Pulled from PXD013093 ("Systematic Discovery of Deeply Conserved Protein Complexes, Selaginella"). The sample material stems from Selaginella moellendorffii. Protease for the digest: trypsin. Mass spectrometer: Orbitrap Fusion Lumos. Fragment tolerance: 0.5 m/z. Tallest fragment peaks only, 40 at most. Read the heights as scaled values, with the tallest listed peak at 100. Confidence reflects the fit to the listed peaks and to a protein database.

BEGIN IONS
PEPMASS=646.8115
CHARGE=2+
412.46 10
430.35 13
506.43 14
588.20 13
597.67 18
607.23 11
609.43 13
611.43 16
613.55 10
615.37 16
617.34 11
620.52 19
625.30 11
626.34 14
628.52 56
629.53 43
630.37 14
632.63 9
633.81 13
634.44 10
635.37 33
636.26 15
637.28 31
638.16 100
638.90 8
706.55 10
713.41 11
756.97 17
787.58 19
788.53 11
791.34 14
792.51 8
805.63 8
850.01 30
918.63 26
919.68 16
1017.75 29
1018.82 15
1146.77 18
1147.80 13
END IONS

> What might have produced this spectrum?
SRDEVAEMVEK
Confidence: confident, 99%
Alternative assignments: none in contention

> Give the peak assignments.
y4 = 506.43; y5 = 635.37; y5 iso1 = 636.26; precursor-H2O++ = 638.16; y6 = 706.55; b7 = 787.58; b7 iso1 = 788.53; y7 = 805.63; b8 = 918.63; b8 iso1 = 919.68; b9 = 1017.75; b9 iso1 = 1018.82; b10 = 1146.77; b10 iso1 = 1147.80

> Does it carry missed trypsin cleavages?
It contains 1, located after R2.

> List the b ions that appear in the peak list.
b7, b8, b9 and b10.